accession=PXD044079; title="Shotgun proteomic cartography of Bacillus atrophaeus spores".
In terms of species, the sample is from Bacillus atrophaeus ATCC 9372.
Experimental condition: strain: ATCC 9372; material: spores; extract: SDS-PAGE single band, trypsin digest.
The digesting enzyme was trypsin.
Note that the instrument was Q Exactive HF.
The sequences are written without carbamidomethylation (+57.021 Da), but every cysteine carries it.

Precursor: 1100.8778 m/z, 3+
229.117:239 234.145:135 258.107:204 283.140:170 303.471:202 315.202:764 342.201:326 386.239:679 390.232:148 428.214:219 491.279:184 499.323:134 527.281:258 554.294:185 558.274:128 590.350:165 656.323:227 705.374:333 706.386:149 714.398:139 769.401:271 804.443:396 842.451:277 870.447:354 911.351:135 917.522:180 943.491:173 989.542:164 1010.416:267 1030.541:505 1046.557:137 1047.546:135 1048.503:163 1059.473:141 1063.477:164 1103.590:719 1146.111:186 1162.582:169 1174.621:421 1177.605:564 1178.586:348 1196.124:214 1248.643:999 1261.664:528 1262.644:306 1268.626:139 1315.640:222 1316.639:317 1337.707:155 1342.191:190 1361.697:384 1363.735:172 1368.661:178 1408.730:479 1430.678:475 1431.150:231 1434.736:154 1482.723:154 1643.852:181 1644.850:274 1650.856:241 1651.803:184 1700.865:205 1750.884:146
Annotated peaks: y2 = 234.145 | int AGE = 258.107 | y3-H2O = 315.202 | int VEI = 342.201 | y4 = 390.232 | y5 = 491.279 | y6 = 590.350 | y7 = 705.374 | y8 = 804.443 | b8 = 911.351 | y9 = 917.522 | b9 = 1010.416 | y10 = 1046.557 | y11 = 1103.590 | y22++ = 1146.111 | y12 = 1174.621 | y13 = 1261.664 | y14 = 1408.730 | y27++ = 1434.736 | y16 = 1650.856
Best match: GVEM(+15.99)DAYEVGQEVKVEIFSAGEIVDVTGVSK
Conf.: high, 99%
Other candidates: nothing close
Modifications: oxidation on M4
Formula: C144H230N34O52S
Precursor mass error: -0.1 ppm
Explained intensity: 35%
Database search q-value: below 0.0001
Neutral mass: 3299.612 Da